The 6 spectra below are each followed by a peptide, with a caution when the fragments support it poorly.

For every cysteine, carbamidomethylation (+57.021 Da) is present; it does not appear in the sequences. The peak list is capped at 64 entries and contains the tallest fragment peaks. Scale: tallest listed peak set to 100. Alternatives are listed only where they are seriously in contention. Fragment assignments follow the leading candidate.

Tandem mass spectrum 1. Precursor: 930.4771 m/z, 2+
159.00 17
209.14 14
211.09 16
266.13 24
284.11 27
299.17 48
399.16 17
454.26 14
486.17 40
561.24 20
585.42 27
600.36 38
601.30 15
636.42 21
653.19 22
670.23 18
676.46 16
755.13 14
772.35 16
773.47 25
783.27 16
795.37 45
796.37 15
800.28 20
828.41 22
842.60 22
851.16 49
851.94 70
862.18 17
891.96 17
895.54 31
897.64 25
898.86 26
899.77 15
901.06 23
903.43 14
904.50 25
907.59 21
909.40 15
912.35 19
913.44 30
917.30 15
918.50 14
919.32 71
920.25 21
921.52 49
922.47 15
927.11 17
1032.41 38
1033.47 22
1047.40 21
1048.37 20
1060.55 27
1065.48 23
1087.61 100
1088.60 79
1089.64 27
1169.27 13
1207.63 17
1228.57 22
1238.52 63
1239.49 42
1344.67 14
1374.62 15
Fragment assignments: 284.11 y2; 399.16 y3; 486.17 y4; 795.37 y7; 1060.55 y9; 1207.63 y10; 1344.67 y11; 773.47 y13^2+; 653.19 b6; 800.28 b7; 1065.48 b9; 1374.62 b12; 266.13 y2-18; 783.27 b7-17; 1047.40 b9-18; 159.00 a2; 772.35 a7; 921.52 p-18^2+; 796.37 y7 M+1
ID: SVQNSHFK(+8)EPLVSDEK(+8)
Confidence: firm, 99%
Alternative assignments: none in contention
Mods: a heavy SILAC label on K8 and a heavy SILAC label on K16 | Observed mass: 1858.940 Da

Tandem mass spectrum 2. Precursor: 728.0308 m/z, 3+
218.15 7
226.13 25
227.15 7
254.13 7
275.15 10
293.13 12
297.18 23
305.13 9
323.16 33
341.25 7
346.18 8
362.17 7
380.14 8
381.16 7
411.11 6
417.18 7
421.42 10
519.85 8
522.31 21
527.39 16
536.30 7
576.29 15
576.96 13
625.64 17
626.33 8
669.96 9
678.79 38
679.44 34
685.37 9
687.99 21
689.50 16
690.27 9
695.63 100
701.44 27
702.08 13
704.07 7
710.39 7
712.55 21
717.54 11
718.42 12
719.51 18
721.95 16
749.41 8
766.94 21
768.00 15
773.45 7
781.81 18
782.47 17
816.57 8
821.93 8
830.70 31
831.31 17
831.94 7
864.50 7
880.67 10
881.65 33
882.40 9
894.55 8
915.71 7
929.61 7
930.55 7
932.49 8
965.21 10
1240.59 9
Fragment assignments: none made
ID: no reliable match
Observed mass: 2181.071 Da

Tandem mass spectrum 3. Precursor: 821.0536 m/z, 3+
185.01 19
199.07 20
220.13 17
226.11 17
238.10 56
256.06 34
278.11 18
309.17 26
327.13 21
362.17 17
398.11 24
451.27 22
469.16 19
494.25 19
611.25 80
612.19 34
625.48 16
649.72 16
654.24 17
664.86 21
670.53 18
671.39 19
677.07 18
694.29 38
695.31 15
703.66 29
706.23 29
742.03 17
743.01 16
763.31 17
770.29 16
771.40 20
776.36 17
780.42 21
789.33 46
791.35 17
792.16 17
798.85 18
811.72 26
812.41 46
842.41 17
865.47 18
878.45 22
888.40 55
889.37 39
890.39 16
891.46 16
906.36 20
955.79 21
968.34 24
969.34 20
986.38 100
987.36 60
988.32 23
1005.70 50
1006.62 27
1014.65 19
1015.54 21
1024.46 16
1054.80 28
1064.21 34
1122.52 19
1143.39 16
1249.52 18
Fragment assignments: 256.06 y2; 611.25 y5; 889.37 y7; 986.38 y8; 1122.52 y9; 878.45 y15^2+; 1064.21 y19^2+; 238.10 b2; 706.23 b7; 763.31 b8; 670.53 b13^2+; 694.29 y6-98; 791.35 y7-98; 888.40 y8-98; 968.34 y8-18; 1024.46 y9-98; 625.48 y11-98^2+; 220.13 b2-18; 842.41 b9-18; 612.19 y5 M+1; 695.31 y6-98 M+1; 890.39 y7 M+1; 987.36 y8 M+1
ID: TK(+8)PTQAAGPSS(ph)PQK(+8)PPT(ph)PEETK(+8)
Confidence: good, 85%
Alternative assignments: TK(+8)PTQAAGPS(ph)SPQK(+8)PPT(ph)PEETK(+8) (speculative, 15%)
Positional isomers that this scan does not fully resolve.
Mods: a heavy SILAC label on K2, phosphorylation on S11, a heavy SILAC label on K14, phosphorylation on T17 and a heavy SILAC label on K22 | Observed mass: 2460.139 Da

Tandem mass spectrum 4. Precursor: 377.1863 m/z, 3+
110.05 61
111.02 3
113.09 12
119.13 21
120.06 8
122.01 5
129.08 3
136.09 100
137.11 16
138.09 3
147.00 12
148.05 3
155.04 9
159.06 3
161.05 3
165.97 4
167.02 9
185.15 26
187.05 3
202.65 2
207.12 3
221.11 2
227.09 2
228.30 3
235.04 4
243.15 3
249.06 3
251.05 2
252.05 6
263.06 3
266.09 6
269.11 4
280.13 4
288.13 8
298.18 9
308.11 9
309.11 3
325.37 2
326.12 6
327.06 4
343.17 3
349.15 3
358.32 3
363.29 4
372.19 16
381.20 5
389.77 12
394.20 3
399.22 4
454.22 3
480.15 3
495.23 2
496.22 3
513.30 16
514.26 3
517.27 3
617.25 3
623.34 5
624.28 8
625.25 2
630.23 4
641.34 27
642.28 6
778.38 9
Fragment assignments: 185.15 y1; 298.18 y2; 399.22 y3; 513.30 y4; 641.34 y5; 778.38 y6; 389.77 y6^2+; 221.11 b2; 617.25 b5; 167.02 y1-18; 624.28 y5-17; 110.05 Imm-H; 136.09 Imm-Y; 514.26 y4 M+1; 625.25 y5-17 M+1; 642.28 y5 M+1
ID: YGMHQNTLR(+10)
Confidence: firm, 99%
Alternative assignments: none in contention
Mods: a heavy SILAC label on R9 | Observed mass: 1128.537 Da

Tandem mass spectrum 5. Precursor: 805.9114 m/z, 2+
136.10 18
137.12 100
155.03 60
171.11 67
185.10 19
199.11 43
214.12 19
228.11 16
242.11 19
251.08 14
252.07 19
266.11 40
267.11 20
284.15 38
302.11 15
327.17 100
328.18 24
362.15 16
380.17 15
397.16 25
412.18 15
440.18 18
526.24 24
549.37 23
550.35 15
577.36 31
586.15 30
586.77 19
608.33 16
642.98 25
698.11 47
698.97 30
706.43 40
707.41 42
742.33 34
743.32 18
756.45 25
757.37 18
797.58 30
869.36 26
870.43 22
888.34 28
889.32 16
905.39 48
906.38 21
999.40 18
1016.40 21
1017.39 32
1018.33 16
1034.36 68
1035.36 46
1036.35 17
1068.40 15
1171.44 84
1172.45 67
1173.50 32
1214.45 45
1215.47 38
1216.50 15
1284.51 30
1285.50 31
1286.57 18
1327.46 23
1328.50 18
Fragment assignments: 155.03 y1; 284.15 y2; 397.16 y3; 526.24 y4; 742.33 y6; 905.39 y7; 1034.36 y8; 1171.44 y9; 586.15 y9^2+; 1284.51 y10; 642.98 y10^2+; 756.45 y12^2+; 199.11 b2; 327.17 b3; 440.18 b4; 577.36 b5; 706.43 b6; 869.36 b7; 1214.45 b10; 1327.46 b11; 137.12 y1-18; 380.17 y3-17; 888.34 y7-17; 1016.40 y8-18; 1068.40 b9-17; 171.11 a2; 412.18 a4; 549.37 a5; 136.10 Imm-Y; 743.32 y6 M+1; 889.32 y7-17 M+1; 906.38 y7 M+1; 1035.36 y8 M+1; 1172.45 y9 M+1; 1215.47 b10 M+1; 1285.50 y10 M+1; 1328.50 b11 M+1
ID: VVQLHEYSEELEK(+8)
Confidence: firm, 99%
Alternative assignments: none in contention
Mods: a heavy SILAC label on K13 | Observed mass: 1609.808 Da

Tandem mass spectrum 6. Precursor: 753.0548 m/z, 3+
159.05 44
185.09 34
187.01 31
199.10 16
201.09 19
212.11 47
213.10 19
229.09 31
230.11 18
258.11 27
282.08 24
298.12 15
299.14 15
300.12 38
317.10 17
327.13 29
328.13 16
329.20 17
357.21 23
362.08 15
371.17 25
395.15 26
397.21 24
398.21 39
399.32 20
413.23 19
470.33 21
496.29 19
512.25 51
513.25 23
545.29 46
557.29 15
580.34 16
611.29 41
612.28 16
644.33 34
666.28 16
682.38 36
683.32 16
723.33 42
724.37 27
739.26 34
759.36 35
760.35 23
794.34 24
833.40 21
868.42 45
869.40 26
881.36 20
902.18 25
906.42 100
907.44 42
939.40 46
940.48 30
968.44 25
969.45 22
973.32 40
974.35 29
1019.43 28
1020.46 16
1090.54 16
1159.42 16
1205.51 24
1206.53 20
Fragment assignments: 212.11 y2; 327.13 y3; 398.21 y4; 545.29 y5; 644.33 y6; 759.36 y7; 906.42 y8; 1019.43 y9; 1090.54 y10; 1205.51 y11; 300.12 b3; 413.23 b4; 512.25 b5; 611.29 b6; 682.38 b7; 739.26 b8; 868.42 b9; 939.40 b10; 470.33 b10^2+; 282.08 b3-18; 395.15 b4-18; 185.09 a2; 513.25 b5 M+1; 612.28 b6 M+1; 683.32 b7 M+1; 869.40 b9 M+1; 907.44 y8 M+1; 940.48 b10 M+1; 1020.46 y9 M+1; 1206.53 y11 M+1
ID: DPSLVVAGEALDALFDVFADGK(+8)
Confidence: firm, 99%
Alternative assignments: none in contention
Mods: a heavy SILAC label on K22 | Observed mass: 2256.143 Da

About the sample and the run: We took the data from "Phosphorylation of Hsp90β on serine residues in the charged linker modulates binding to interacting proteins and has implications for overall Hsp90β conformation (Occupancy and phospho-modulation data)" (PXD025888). Species: Homo sapiens. Instrument used: Orbitrap Fusion. Fragments were measured at unit resolution, so match them within 0.5 m/z.